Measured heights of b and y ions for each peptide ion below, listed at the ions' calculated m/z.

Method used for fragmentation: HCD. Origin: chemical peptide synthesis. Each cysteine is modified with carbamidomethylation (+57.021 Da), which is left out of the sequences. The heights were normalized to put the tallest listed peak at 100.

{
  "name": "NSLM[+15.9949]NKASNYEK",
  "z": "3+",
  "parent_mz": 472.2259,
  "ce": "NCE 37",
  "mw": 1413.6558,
  "msms": [[147.113, 72, "y1+"], [202.082, 29, "b2+"], [276.155, 41, "y2+"], [315.166, 8, "b3+"], [439.219, 55, "y3+"], [462.202, 13, "b4+"], [477.238, 5, "y8++"], [550.756, 13, "y9++"], [553.262, 29, "y4+"], [640.294, 100, "y5+"], [711.331, 96, "y6+"], [839.426, 5, "y7+"], [953.469, 15, "y8+"]]
}

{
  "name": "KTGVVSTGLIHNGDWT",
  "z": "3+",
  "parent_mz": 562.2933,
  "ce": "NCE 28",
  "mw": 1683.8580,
  "msms": [[120.066, 61, "y1+"], [230.150, 3, "b2+"], [306.145, 7, "y2+"], [386.240, 6, "b4+"], [485.308, 8, "b5+"], [547.322, 5, "b11++"], [572.340, 3, "b6+"], [604.343, 6, "b12++"], [632.854, 4, "b13++"], [673.388, 2, "b7+"], [690.367, 100, "b14++"], [729.295, 2, "y6+"], [730.409, 6, "b8+"], [783.407, 28, "b15++"], [842.379, 3, "y7+"], [843.493, 6, "b9+"], [956.578, 6, "b10+"], [1012.485, 1, "y9+"], [1093.636, 2, "b11+"]]
}

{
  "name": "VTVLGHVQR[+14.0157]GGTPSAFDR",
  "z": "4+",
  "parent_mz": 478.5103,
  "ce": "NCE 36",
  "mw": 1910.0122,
  "msms": [[175.119, 54, "y1+"], [201.123, 41, "b2+"], [219.111, 3, "y3++"], [290.146, 8, "y2+"], [346.672, 13, "y6++"], [407.235, 7, "b12+++"], [437.214, 16, "y3+"], [481.248, 29, "y13+++"], [500.255, 14, "y14+++"], [508.251, 19, "y4+"], [537.950, 11, "y15+++"], [539.275, 3, "y10++"], [570.973, 3, "y16+++"], [595.283, 21, "y5+"], [603.305, 32, "y11++"], [610.349, 3, "b12++"], [652.839, 71, "y12++"], [692.336, 28, "y6+"], [721.368, 19, "y13++"], [749.879, 100, "y14++"], [806.421, 77, "y15++"], [855.955, 4, "y16++"], [907.427, 15, "y9+"]]
}

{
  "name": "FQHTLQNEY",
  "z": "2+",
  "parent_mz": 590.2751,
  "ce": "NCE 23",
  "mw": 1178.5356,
  "msms": [[182.081, 47, "y1+"], [276.134, 5, "b2+"], [311.124, 10, "y2+"], [378.195, 3, "b6++"], [413.193, 12, "b3+"], [425.167, 19, "y3+"], [435.217, 20, "b7++"], [499.738, 100, "b8++"], [514.241, 9, "b4+"], [553.225, 8, "y4+"], [627.325, 20, "b5+"], [666.309, 1, "y5+"], [755.383, 50, "b6+"], [767.357, 1, "y6+"], [869.426, 32, "b7+"], [904.416, 4, "y7+"], [998.469, 42, "b8+"]]
}

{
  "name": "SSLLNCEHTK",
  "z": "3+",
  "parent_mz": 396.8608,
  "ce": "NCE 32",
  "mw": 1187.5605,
  "msms": [[147.113, 24, "y1+"], [175.071, 30, "b2+"], [248.160, 22, "y2+"], [288.155, 2, "b3+"], [337.650, 7, "y5++"], [385.219, 32, "y3+"], [394.671, 20, "y6++"], [451.213, 23, "y7++"], [514.262, 16, "y4+"], [515.282, 8, "b5+"], [674.293, 50, "y5+"], [788.336, 100, "y6+"], [901.420, 38, "y7+"]]
}

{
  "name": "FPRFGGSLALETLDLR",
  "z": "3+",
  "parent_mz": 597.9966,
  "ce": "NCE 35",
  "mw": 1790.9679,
  "msms": [[175.119, 12, "y1+"], [258.661, 1, "y4++"], [288.203, 100, "y2+"], [375.190, 5, "b7++"], [401.230, 3, "b3+"], [403.230, 23, "y3+"], [431.732, 9, "b8++"], [467.251, 10, "b9++"], [516.314, 19, "y4+"], [523.793, 2, "b10++"], [617.362, 66, "y5+"], [662.341, 3, "b6+"], [746.404, 68, "y6+"], [749.373, 29, "b7+"], [822.957, 2, "y15++"], [859.488, 34, "y7+"], [862.457, 28, "b8+"], [930.525, 15, "y8+"], [933.494, 54, "b9+"], [1046.578, 7, "b10+"], [1175.621, 2, "b11+"]]
}

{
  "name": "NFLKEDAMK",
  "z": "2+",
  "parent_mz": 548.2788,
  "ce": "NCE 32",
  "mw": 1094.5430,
  "msms": [[147.113, 52, "y1+"], [262.119, 66, "b2+"], [278.153, 17, "y2+"], [349.190, 32, "y3+"], [361.181, 9, "y6++"], [375.203, 35, "b3+"], [417.723, 17, "y7++"], [464.217, 16, "y4+"], [491.257, 49, "y8++"], [593.260, 48, "y5+"], [632.340, 4, "b5+"], [721.355, 84, "y6+"], [747.367, 14, "b6+"], [818.404, 15, "b7+"], [834.439, 100, "y7+"], [949.445, 6, "b8+"], [981.507, 7, "y8+"]]
}

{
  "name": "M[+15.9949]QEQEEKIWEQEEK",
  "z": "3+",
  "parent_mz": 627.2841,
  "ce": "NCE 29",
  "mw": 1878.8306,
  "msms": [[147.113, 21, "y1+"], [276.101, 30, "b2+"], [276.155, 23, "y2+"], [405.144, 11, "b3+"], [405.198, 7, "y3+"], [424.693, 9, "y6++"], [481.235, 3, "y7++"], [516.737, 3, "b8++"], [533.257, 20, "y4+"], [545.282, 11, "y8++"], [609.804, 17, "y9++"], [662.299, 42, "y5+"], [674.325, 10, "y10++"], [738.354, 31, "y11++"], [791.288, 14, "b6+"], [802.876, 62, "y12++"], [848.378, 100, "y6+"], [866.905, 14, "y13++"], [919.383, 6, "b7+"], [961.463, 34, "y7+"], [1032.467, 5, "b8+"], [1089.557, 8, "y8+"], [1218.600, 3, "y9+"], [1347.643, 2, "y10+"]]
}

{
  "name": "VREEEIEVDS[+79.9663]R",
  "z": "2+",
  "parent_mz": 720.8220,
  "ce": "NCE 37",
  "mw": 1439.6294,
  "msms": [[175.119, 25, "y1+"], [256.177, 19, "b2+"], [514.262, 16, "b4+"], [643.305, 42, "b5+"], [756.389, 26, "b6+"], [885.431, 100, "b7+"], [984.500, 25, "b8+"], [1099.527, 50, "b9+"]]
}

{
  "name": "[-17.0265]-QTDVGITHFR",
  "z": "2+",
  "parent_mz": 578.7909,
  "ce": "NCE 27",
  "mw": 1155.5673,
  "msms": [[175.119, 9, "y1+"], [213.087, 1, "b2+"], [322.187, 17, "y2+"], [328.114, 12, "b3+"], [337.193, 4, "y5++"], [365.703, 35, "y6++"], [415.238, 45, "y7++"], [427.182, 26, "b4+"], [459.246, 27, "y3+"], [472.751, 9, "y8++"], [484.204, 52, "b5+"], [560.294, 93, "y4+"], [597.288, 8, "b6+"], [673.378, 17, "y5+"], [698.336, 6, "b7+"], [730.399, 100, "y6+"], [829.468, 3, "y7+"], [835.394, 5, "b8+"], [982.463, 4, "b9+"]]
}

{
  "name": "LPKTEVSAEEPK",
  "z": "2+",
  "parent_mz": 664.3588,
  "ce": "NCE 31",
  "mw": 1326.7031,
  "msms": [[147.113, 39, "y1+"], [211.144, 10, "b2+"], [244.166, 76, "y2+"], [339.239, 11, "b3+"], [373.208, 7, "y3+"], [440.287, 7, "b4+"], [542.780, 7, "b10++"], [559.290, 34, "y10++"], [573.288, 7, "y5+"], [607.817, 100, "y11++"], [660.320, 17, "y6+"], [668.398, 7, "b6+"], [759.388, 12, "y7+"], [888.431, 29, "y8+"], [955.509, 7, "b9+"], [989.479, 66, "y9+"], [1117.573, 28, "y10+"], [1214.626, 7, "y11+"]]
}

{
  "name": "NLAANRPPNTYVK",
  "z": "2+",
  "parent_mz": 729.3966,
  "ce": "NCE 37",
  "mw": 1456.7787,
  "msms": [[147.113, 62, "y1+"], [228.134, 100, "b2+"], [246.181, 40, "y2+"], [299.171, 48, "b3+"], [370.208, 8, "b4+"], [409.245, 11, "y3+"], [474.754, 2, "b9++"], [484.251, 2, "b5+"], [487.775, 2, "y8++"], [510.292, 5, "y4+"], [525.278, 13, "b10++"], [580.315, 3, "y10++"], [606.810, 2, "b11++"], [615.833, 9, "y11++"], [624.335, 4, "y5+"], [640.353, 34, "b6+"], [721.388, 13, "y6+"], [737.405, 2, "b7+"], [818.441, 37, "y7+"], [948.501, 14, "b9+"], [974.542, 6, "y8+"], [1049.549, 32, "b10+"], [1088.585, 18, "y9+"], [1159.622, 46, "y10+"], [1212.612, 37, "b11+"], [1230.659, 77, "y11+"], [1311.680, 12, "b12+"], [1343.743, 2, "y12+"]]
}

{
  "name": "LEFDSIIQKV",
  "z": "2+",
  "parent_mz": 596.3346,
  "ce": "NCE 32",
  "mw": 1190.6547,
  "msms": [[118.086, 2, "y1+"], [243.134, 100, "b2+"], [246.181, 41, "y2+"], [374.240, 26, "y3+"], [390.202, 4, "b3+"], [475.271, 2, "y8++"], [487.324, 28, "y4+"], [505.229, 4, "b4+"], [592.261, 8, "b5+"], [600.408, 8, "y5+"], [687.440, 24, "y6+"], [705.345, 8, "b6+"], [802.467, 27, "y7+"], [818.429, 1, "b7+"], [949.535, 75, "y8+"], [1078.578, 16, "y9+"]]
}

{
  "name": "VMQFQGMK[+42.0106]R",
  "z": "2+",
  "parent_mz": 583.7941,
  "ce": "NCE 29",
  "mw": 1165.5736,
  "msms": [[175.119, 11, "y1+"], [231.116, 30, "b2+"], [331.176, 5, "y5++"], [345.224, 13, "y2+"], [359.175, 31, "b3+"], [404.710, 2, "y6++"], [468.740, 11, "y7++"], [476.265, 7, "y3+"], [506.243, 6, "b4+"], [533.286, 75, "y4+"], [534.260, 15, "y8++"], [634.302, 3, "b5+"], [661.345, 55, "y5+"], [808.413, 100, "y6+"], [936.472, 76, "y7+"], [1067.512, 11, "y8+"]]
}